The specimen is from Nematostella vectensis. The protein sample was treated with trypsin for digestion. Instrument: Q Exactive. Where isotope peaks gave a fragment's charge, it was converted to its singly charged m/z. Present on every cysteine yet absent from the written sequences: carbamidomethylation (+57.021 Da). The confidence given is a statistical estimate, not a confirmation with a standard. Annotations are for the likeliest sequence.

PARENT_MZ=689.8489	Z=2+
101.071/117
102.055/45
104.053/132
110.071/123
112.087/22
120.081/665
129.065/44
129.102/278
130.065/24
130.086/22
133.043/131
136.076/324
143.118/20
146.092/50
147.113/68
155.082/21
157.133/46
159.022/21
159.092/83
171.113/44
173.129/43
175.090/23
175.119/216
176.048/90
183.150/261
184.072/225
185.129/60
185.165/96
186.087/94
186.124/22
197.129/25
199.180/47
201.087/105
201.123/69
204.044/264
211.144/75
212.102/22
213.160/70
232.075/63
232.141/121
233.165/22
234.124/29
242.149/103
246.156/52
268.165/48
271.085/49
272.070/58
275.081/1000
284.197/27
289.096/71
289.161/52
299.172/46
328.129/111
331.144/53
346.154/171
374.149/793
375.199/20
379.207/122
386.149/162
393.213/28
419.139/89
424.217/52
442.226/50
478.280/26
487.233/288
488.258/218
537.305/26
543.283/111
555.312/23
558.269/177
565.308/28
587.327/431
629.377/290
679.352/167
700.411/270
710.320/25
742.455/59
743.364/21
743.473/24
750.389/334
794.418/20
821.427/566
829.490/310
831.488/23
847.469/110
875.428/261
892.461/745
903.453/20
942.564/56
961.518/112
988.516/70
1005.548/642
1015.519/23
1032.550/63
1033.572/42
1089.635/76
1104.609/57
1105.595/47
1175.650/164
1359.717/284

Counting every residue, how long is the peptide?
13 residues long.

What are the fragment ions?
mz,ion
112.087,immonium R-17
120.081,immonium F
133.043,immonium C(cam)
143.118,internal-AV-28
157.133,internal-LA-28
171.113,internal-AV
175.119,y1
176.048,a1
185.129,internal-LA
185.165,internal-VL-28
186.087,internal-AN
204.044,b1
213.160,internal-VL
232.141,y2
275.081,b2
284.197,internal-AVL
346.154,a3
374.149,b3
379.207,y3
478.280,y4
487.233,b4
558.269,b5
565.308,y5
679.352,y6
750.389,y7
821.427,y8
875.428,y9-17
892.461,y9
988.516,y10-17
1005.548,y10
1104.609,y11
1175.650,y12

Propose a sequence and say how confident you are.
(+43.01)-CAVLAAANSVFGR
Certainty: probable, 90%

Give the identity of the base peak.
The peak at m/z 275.081 is assigned to b2, which represents the first 2 residues (CA), charge 1+.